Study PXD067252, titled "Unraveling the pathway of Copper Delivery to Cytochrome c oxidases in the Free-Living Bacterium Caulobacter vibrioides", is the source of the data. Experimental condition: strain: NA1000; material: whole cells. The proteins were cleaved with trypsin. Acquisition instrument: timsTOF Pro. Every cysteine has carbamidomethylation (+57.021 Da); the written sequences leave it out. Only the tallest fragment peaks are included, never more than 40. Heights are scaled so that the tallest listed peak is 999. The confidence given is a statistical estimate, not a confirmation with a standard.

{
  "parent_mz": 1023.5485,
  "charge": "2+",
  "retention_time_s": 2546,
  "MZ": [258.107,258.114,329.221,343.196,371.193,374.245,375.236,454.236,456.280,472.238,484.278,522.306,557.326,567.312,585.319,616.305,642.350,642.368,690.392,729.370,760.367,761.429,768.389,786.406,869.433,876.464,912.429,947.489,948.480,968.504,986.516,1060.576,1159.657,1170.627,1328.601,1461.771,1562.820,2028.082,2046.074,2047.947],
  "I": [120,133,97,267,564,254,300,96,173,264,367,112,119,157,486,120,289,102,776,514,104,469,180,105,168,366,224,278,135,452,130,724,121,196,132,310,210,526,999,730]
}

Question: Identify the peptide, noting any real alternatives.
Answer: ADAIITGSGTVLADAPAFTVR [secure, 99%]

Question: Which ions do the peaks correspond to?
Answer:
m/z 258.107: b3
m/z 343.196: a4
m/z 371.193: b4
m/z 375.236: y3
m/z 456.280: a5
m/z 484.278: b5
m/z 522.306: y4
m/z 557.326: a6
m/z 567.312: b6-H2O
m/z 585.319: b6
m/z 642.350: b7
m/z 690.392: y6
m/z 729.370: b8
m/z 761.429: y7
m/z 768.389: b9-H2O
m/z 786.406: b9
m/z 869.433: b10-H2O
m/z 876.464: y8
m/z 947.489: y9
m/z 968.504: b11-H2O
m/z 986.516: b11
m/z 1060.576: y10
m/z 1159.657: y11
m/z 1170.627: b13
m/z 1461.771: y15
m/z 1562.820: y16

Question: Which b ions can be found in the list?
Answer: b3, b4, b5, b6, b7, b8, b9, b11 and b13.

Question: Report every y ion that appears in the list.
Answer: y3, y4, y6, y7, y8, y9, y10, y11, y15 and y16.